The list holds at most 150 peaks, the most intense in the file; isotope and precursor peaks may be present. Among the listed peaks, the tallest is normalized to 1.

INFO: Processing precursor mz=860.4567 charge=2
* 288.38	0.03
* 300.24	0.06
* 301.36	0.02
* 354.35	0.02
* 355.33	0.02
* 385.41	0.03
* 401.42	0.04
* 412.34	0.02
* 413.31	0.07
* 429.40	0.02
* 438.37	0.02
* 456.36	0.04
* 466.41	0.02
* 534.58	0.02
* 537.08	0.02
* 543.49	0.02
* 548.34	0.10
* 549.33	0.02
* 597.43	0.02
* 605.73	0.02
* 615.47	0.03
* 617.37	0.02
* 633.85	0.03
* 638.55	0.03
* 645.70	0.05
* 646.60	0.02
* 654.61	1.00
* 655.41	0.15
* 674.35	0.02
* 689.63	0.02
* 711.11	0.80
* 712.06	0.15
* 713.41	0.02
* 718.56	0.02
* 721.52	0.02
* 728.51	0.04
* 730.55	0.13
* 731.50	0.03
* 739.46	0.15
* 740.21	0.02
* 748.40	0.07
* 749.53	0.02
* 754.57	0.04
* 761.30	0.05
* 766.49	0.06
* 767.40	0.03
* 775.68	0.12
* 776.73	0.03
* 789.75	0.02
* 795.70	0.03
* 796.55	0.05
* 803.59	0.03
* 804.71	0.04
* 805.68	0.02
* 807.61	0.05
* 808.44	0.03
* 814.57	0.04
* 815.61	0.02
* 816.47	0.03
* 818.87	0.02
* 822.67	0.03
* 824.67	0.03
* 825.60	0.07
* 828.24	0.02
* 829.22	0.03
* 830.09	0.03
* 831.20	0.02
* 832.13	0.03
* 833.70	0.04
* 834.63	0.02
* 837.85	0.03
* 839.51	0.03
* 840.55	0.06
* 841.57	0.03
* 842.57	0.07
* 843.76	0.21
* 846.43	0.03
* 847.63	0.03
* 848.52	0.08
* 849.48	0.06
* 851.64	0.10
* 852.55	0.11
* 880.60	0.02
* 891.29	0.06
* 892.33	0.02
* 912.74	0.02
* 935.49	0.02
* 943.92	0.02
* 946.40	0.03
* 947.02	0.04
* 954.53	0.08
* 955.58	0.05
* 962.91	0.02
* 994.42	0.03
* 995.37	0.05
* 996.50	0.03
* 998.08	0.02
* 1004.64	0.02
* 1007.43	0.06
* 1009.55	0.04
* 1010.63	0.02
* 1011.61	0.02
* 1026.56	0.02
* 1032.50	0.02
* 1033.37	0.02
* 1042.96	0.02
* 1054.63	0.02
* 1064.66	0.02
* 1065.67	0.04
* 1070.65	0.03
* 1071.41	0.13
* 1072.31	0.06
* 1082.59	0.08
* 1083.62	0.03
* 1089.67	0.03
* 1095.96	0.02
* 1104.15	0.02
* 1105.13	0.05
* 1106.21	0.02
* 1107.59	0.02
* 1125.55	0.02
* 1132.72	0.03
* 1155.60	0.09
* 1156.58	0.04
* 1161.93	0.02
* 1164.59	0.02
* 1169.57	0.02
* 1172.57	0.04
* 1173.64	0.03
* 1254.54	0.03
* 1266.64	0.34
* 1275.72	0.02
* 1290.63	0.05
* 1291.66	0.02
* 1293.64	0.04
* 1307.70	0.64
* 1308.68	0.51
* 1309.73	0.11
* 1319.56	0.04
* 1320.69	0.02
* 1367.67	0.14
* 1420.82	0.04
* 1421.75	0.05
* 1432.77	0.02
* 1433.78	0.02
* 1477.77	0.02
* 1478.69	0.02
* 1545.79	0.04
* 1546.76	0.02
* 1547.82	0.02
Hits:
- AVELPQQNEYFLLR	very high, 99%
Calculated monoisotopic mass: 1718.8992 Da
Bond coverage: 11 of 13
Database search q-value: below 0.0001
Neutral mass: 1718.899 Da
Residues whose order the peaks leave open: A1-V2, P5-Q6
Fragment matches: y3+ 401.42, y4+ 548.34, y6+ 840.55, y7+ 954.53, y8+ 1082.59, y10+ 1307.70, y10++ 654.61, y11+ 1420.82, y11++ 711.11, y12++ 775.68, b3+ 300.24, b4+ 413.31, b7+ 766.49, b9+ 1009.55, b10+ 1172.57, b11+ 1319.56, b12+ 1432.77, b13+ 1545.79, y8-H2O+ 1064.66, y10-NH3+ 1290.63, b7-H2O+ 748.40, b10-NH3+ 1155.60, prec-H2O++ 851.64, y4+ isotope 549.33, b7-H2O+ isotope 749.53, b7+ isotope 767.40, y6+ isotope 841.57, y7+ isotope 955.58, b9+ isotope 1010.63, y8+ isotope 1083.62, b10-NH3+ isotope 1156.58, b10+ isotope 1173.64, y10+ isotope 1308.68, b11+ isotope 1320.69, b12+ isotope 1433.78, b13+ isotope 1546.76

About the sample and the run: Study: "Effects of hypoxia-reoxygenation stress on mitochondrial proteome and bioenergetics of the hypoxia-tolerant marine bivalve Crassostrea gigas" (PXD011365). The biological material was derived from Magallana gigas. The sample: material: gill mitochondria; extract: phosphoprotein-enriched mitochondrial proteins. The proteins underwent trypsin digestion. Fragment tolerance: 0.5 m/z.